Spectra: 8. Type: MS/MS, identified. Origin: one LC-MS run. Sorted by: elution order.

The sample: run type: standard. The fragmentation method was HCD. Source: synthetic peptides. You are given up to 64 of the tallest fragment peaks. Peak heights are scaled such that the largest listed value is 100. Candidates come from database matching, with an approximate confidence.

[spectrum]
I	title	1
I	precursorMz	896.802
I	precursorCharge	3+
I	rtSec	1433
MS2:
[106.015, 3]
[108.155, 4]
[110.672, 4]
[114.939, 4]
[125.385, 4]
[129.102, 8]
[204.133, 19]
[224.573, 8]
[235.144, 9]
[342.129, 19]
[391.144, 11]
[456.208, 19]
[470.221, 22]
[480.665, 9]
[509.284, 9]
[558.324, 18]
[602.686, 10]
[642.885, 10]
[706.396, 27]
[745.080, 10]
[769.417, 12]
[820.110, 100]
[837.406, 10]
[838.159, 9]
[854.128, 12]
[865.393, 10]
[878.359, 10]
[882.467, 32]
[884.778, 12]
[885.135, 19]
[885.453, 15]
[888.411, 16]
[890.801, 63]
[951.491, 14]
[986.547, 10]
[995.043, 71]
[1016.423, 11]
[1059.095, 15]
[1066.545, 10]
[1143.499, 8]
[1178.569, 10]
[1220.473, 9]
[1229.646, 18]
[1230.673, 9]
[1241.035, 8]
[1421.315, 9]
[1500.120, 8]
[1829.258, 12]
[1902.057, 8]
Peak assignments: y2 204.133; y6 558.324; y8 769.417; y18 2+ 882.467; y20 2+ 995.043; y21 2+ 1059.095; y24 2+ 1229.646; y1-H2O 129.102; y20-NH3 2+ 986.547; b18-H2O 2+ 951.491; prec-H2O 3+ 890.801; internal PED 342.129; internal PEDK 470.221
Suggested sequence: ETPEDKPKPGRASPLQSTPNPSGLGK [90%]

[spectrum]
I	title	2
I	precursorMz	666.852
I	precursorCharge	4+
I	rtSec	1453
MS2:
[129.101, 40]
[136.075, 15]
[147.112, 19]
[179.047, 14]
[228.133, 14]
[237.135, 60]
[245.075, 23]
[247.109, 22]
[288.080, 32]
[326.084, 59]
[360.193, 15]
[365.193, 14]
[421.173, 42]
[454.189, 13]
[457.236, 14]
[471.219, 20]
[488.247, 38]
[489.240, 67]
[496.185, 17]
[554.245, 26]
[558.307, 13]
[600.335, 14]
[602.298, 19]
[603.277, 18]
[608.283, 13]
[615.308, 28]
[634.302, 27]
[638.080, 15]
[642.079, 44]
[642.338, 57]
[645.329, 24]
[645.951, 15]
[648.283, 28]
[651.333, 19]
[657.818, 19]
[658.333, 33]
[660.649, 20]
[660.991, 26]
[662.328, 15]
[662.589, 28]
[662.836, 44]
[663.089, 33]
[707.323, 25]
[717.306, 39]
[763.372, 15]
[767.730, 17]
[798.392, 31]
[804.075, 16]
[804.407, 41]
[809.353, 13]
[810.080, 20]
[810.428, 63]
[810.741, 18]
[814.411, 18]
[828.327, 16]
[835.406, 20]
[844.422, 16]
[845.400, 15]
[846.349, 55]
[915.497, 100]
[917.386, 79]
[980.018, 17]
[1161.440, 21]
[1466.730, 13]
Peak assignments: y1 147.112; y6 651.333; y7 798.392; y13 2+ 642.338; y18 2+ 915.497; y23 3+ 810.080; b2 237.135; b3 365.193; b5 608.283; b7 835.406; y1-H2O 129.101; y6-NH3 634.302; prec-NH3 4+ 662.589; internal QNEV 471.219; prec-NH3 4+ isotope 662.836; prec-NH3 4+ 2nd isotope 663.089
Suggested sequence: VHQNEVQPPVRPGKGGSVFSSTTQK [90%]

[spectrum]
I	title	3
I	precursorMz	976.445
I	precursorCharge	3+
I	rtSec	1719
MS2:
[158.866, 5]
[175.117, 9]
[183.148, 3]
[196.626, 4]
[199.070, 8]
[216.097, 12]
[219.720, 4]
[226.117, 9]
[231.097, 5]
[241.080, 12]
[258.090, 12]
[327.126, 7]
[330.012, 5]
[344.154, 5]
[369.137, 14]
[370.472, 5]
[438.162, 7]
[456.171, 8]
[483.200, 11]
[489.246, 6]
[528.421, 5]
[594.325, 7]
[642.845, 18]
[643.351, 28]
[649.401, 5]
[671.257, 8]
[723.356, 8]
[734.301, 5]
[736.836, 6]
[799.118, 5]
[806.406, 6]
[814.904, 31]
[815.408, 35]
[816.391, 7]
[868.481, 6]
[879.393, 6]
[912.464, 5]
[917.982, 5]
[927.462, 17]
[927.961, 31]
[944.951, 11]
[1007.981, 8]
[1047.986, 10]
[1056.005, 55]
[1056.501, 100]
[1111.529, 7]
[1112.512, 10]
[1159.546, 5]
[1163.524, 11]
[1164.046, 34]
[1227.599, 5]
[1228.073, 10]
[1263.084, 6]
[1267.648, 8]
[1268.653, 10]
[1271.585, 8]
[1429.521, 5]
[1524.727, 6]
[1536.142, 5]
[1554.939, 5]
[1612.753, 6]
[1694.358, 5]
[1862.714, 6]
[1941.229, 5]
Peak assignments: y1 175.117; y8 2+ 489.246; y10 2+ 594.325; y11 2+ 642.845; y14 2+ 814.904; y16 2+ 927.462; y18 2+ 1056.005; y20 2+ 1163.524; y21 2+ 1227.599; y11-NH3 1267.648; y14-NH3 2+ 806.406; y19-NH3 2+ 1111.529; b2-H2O 241.080; b3-H2O 369.137; b4-H2O 456.171; b6-H2O 671.257; a2 231.097; internal QPC(cam)P 483.200; y11 2+ isotope 643.351; y14 2+ isotope 815.408; y16 2+ isotope 927.961; y18 2+ isotope 1056.501; y11-NH3 isotope 1268.653
Suggested sequence: EEQSQSQPC(cam)PQPSC(cam)PPLC(cam)LQGTRSR [90%]

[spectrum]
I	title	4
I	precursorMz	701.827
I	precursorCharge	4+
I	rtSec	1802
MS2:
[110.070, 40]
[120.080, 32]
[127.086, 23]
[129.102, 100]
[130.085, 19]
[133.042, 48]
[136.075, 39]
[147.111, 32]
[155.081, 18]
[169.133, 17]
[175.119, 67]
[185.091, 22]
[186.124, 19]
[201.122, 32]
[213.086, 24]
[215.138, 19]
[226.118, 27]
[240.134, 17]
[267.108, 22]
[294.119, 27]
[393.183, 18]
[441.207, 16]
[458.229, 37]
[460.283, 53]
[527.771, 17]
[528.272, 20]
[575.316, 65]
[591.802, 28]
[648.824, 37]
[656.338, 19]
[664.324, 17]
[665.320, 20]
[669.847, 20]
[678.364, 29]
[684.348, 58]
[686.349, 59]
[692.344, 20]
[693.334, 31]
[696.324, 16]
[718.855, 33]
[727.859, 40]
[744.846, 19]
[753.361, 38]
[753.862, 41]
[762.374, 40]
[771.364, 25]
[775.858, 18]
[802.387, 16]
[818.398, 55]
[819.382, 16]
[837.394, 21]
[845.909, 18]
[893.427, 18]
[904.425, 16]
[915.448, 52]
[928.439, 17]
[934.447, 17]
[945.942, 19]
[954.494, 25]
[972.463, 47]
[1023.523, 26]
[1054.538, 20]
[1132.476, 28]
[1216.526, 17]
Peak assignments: y1 175.119; y4 460.283; y5 575.316; y7 818.398; y8 915.448; y8 2+ 458.229; y9 972.463; b6 678.364; b9 1054.538; b9 2+ 527.771; b10 2+ 591.802; b11 2+ 648.824; b12 2+ 684.348; b13 2+ 727.859; b14 2+ 771.364; y6-NH3 686.349; b13-H2O 2+ 718.855; b14-H2O 2+ 762.374; internal GP-CO 127.086; internal GP 155.081; internal PD-CO 185.091; internal PD 213.086; internal LT 215.138; imm(H) 110.070; imm(F) 120.080; imm(C(cam)) 133.042; b9 2+ isotope 528.272
Suggested sequence: VDHRGLTFQQNASSMC(cam)GPDQDTAIR [99%]

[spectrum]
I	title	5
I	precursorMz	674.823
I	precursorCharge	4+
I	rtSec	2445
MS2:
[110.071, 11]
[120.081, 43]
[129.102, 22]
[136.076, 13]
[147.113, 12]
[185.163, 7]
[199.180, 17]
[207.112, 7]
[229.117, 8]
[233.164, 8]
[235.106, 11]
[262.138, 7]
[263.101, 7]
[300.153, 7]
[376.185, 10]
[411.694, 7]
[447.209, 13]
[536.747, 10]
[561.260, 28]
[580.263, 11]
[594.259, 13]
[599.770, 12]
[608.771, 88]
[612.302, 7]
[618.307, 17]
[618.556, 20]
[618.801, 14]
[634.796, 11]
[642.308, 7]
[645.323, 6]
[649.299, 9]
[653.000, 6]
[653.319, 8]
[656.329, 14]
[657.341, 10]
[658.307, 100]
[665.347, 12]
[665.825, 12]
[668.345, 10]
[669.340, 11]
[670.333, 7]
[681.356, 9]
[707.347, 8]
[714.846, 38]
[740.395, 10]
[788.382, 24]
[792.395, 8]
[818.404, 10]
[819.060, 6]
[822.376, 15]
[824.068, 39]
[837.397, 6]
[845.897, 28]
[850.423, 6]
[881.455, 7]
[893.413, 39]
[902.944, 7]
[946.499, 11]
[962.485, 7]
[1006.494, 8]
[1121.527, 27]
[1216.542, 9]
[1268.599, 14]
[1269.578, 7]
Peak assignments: y1 147.113; y2 262.138; y6 740.395; y9 2+ 536.747; y10 2+ 580.263; y11 1216.542; y11 2+ 608.771; y12 2+ 658.307; y13 2+ 714.846; y14 2+ 788.382; y15 2+ 845.897; b6 594.259; b7 707.347; b8 822.376; b8 2+ 411.694; b9 893.413; b9 2+ 447.209; b10 1006.494; b11 1121.527; b11 2+ 561.260; b12 1268.599; b12 2+ 634.796; y1-H2O 129.102; y11-H2O 2+ 599.770; y12-H2O 2+ 649.299; y15-NH3 2+ 837.397; prec-H2O 4+ 670.333; internal LD 229.117; internal DF-CO 235.106; internal DF 263.101; internal LDA 300.153; internal LDF 376.185; imm(H) 110.071; imm(F) 120.081
Suggested sequence: AAEHGQLDALDFLVGSGC(cam)DHNVKDK [99%]

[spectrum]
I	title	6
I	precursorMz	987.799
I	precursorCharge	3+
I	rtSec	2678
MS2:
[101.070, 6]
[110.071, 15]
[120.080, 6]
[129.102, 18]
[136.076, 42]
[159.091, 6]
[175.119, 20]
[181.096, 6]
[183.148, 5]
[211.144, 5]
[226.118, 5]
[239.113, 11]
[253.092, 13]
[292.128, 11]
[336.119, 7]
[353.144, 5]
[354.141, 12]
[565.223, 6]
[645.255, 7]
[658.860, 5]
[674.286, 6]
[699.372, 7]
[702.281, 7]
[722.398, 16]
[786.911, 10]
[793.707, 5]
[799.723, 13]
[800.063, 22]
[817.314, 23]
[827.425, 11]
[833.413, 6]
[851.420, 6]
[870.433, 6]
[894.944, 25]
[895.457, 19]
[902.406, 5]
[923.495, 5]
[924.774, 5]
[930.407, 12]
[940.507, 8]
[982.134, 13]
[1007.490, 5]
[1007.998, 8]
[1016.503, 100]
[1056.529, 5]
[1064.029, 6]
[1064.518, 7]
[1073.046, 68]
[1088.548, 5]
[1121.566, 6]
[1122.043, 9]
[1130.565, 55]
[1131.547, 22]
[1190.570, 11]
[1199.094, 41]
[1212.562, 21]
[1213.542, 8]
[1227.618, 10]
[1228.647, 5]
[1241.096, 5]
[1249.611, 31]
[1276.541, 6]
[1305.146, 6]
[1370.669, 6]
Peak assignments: y1 175.119; y12 2+ 722.398; y13 2+ 786.911; y14 2+ 851.420; y15 2+ 894.944; y17 2+ 1016.503; y18 2+ 1073.046; y19 2+ 1130.565; y20 2+ 1199.094; y21 2+ 1249.611; b3 336.119; b5 565.223; b6 702.281; b7 817.314; b8 930.407; y5-NH3 699.372; y6-NH3 827.425; y7-NH3 940.507; y17-H2O 2+ 1007.490; y17-NH3 2+ 1007.998; y18-H2O 2+ 1064.029; y18-NH3 2+ 1064.518; y19-H2O 2+ 1121.566; y19-NH3 2+ 1122.043; y20-NH3 2+ 1190.570; y21-NH3 2+ 1241.096; y22-NH3 2+ 1305.146; a6 674.286; prec-NH3 3+ 982.134; internal TH 239.113; internal HD 253.092; internal YQ 292.128; internal THD 354.141; imm(Q) 101.070; imm(H) 110.071; imm(Y) 136.076; imm(W) 159.091
Suggested sequence: GDYQTHDIGWSEEQASTVLQAWQRR [90%]

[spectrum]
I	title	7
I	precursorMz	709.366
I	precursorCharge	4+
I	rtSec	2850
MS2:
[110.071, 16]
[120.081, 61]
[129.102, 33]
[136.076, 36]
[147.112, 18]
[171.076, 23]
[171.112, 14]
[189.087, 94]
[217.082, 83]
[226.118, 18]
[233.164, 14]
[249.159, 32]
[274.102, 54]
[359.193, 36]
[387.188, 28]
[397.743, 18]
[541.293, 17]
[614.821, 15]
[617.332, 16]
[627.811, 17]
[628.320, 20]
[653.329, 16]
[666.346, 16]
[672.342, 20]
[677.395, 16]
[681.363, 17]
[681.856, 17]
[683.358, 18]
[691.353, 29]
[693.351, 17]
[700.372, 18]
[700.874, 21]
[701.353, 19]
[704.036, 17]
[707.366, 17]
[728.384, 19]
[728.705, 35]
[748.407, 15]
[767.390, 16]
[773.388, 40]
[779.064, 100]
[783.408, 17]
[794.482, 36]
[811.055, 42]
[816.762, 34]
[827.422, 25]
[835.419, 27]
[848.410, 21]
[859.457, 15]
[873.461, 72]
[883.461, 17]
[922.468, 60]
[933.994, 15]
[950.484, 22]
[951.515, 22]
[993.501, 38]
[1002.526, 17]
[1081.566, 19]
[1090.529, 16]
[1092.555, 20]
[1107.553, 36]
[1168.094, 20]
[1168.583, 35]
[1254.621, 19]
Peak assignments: y1 147.112; y6 748.407; y7 835.419; y8 922.468; y9 993.501; y10 1107.553; y11 1254.621; y11 2+ 627.811; y14 2+ 783.408; y16 2+ 883.461; y17 2+ 933.994; y18 2+ 1002.526; y21 2+ 1168.094; y21 3+ 779.064; y22 3+ 816.762; y24 3+ 873.461; b2 217.082; b3 274.102; b4 387.188; y1-H2O 129.102; y5-NH3 617.332; y10-NH3 1090.529; b7-H2O 666.346; b9-H2O 950.484; b21-NH3 2+ 1092.555; a2 189.087; a4 359.193; internal GL 171.112; imm(H) 110.071; imm(F) 120.081
Suggested sequence: SEGLLPSFHTISPTLFNASSNDMKLK [99%]

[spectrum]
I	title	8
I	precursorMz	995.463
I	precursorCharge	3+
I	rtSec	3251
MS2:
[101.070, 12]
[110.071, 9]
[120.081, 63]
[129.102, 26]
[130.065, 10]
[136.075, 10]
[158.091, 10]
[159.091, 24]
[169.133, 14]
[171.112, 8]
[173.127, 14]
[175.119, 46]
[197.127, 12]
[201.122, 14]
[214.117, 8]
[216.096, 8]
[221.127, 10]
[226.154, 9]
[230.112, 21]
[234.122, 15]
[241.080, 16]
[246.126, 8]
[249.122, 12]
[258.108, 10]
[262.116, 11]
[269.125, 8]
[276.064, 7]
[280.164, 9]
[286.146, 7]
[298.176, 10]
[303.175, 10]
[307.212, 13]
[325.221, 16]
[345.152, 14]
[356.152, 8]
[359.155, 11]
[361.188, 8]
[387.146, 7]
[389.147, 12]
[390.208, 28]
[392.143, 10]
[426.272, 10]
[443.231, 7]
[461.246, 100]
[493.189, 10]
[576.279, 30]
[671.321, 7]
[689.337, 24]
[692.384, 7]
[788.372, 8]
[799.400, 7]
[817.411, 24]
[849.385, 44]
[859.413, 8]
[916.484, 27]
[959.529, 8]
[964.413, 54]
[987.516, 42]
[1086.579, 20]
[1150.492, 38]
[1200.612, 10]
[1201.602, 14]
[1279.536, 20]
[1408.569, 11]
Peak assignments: y1 175.119; y2 303.175; y3 390.208; y4 461.246; y5 576.279; y7 849.385; y8 964.413; y9 1150.492; y10 1279.536; y11 1408.569; b2 226.154; b3 325.221; b4 426.272; b7 817.411; b8 916.484; b9 987.516; b10 1086.579; b11 1200.612; y1-NH3 158.091; y2-NH3 286.146; y4-H2O 443.231; b3-H2O 307.212; b7-H2O 799.400; internal PV-CO 169.133; internal VA 171.112; internal VT-CO 173.127; internal PV 197.127; internal VT 201.122; internal VN 214.117; internal SQ 216.096; internal TF-CO 221.127; internal TQ 230.112; internal NF-CO 234.122; internal TF 249.122; internal QE 258.108; internal NF 262.116; internal DC(cam) 276.064; internal PVT-H2O 280.164; internal PVT 298.176; internal TQE 359.155; internal VNF 361.188; internal DC(cam)L 389.147; internal FED 392.143; internal TFED 493.189; imm(Q) 101.070; imm(F) 120.081; imm(W) 159.091
Suggested sequence: KPVTFEDVAVNFTQEEWDC(cam)LDASQR [99%]